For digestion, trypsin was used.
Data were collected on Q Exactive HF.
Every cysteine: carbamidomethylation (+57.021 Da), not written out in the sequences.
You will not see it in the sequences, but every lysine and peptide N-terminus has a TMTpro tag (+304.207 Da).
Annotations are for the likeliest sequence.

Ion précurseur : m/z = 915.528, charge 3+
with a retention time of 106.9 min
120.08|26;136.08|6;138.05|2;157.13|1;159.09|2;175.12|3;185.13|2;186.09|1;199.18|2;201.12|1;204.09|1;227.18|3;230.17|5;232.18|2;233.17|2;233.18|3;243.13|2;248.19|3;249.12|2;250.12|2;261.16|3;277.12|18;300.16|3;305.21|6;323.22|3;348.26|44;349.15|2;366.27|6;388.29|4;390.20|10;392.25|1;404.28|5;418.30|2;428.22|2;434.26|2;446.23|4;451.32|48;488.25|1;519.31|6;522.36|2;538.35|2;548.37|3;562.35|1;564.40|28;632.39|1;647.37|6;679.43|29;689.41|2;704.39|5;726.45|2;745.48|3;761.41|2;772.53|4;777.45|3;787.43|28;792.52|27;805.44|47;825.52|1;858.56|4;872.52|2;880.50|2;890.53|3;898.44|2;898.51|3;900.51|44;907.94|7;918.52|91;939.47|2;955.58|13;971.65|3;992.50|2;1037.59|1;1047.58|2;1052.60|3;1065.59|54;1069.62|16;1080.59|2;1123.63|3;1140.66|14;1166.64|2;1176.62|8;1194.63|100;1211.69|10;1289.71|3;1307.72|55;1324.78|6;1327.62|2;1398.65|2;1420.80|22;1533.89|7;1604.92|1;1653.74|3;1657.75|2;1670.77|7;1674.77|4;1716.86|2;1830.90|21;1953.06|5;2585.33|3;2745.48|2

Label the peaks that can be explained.
1194.63 = b8; 918.52 = b6; 1307.72 = b9; 1065.59 = b7; 451.32 = y1; 805.44 = b5; 900.51 = b6-H2O; 679.43 = y3; 787.43 = b5-H2O; 564.40 = y2; 792.52 = y4; 120.08 = imm. F; 1420.80 = b10; 277.12 = int. FE; 1069.62 = y6; 1140.66 = y7; 955.58 = y5; 1211.69 = y8; 390.20 = int. LFE; 1176.62 = b8-H2O; 1533.89 = b11; 136.08 = imm. Y; 305.21 = tag ion; 519.31 = b2; 647.37 = b3; 1324.78 = y9; 704.39 = b4; 404.28 = b1; 1953.06 = b15; 1289.71 = b9-H2O; 1123.63 = y7-NH3; 890.53 = a6; 227.18 = int. LI; 261.16 = int. LF; 777.45 = a5; 1052.60 = y6-NH3; 185.13 = int. LA; 199.18 = int. LI-CO; 1166.64 = a8; 243.13 = int. EL; 233.17 = int. LF-CO; 349.15 = int. ANY; 1047.58 = b7-H2O; 249.12 = int. FE-CO; 186.09 = int. QG; 157.13 = int. LA-CO; 1037.59 = a7; 1604.92 = b12

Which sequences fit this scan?
1) VDQGTLFELILAANYLDIK - 99%

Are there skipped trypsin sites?
No missed cleavages.

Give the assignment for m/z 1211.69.
m/z 1211.69 is due to y8, that is, the last 8 residues (AANYLDIK), charge 1+.

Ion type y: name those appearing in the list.
y1, y2, y3, y4, y5, y6, y7, y8 and y9.